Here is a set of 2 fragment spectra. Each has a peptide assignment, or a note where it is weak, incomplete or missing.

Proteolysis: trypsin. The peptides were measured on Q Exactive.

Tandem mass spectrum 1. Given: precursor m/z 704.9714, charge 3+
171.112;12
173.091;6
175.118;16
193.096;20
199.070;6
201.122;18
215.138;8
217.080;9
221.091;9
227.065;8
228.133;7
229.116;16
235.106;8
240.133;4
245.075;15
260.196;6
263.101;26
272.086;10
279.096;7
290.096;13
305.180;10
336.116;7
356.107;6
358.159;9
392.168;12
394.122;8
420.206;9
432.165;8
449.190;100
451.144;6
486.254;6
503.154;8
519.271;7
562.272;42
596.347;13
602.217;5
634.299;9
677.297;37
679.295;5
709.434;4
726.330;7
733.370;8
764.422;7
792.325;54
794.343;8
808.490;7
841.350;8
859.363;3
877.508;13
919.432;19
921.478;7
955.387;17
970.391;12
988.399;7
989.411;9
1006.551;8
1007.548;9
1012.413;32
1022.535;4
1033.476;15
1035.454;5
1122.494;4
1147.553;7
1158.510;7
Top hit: not identified

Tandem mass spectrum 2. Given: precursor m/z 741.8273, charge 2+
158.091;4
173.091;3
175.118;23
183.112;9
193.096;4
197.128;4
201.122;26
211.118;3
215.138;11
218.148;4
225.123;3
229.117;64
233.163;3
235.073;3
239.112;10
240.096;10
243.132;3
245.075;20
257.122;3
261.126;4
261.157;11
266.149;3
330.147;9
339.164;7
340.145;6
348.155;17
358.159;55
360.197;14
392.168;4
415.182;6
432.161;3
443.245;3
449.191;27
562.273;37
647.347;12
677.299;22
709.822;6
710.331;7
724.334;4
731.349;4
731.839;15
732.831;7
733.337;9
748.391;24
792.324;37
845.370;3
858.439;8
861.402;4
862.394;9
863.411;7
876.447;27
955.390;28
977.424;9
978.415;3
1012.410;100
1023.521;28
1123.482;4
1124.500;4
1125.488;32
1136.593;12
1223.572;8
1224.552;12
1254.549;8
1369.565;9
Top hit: unassigned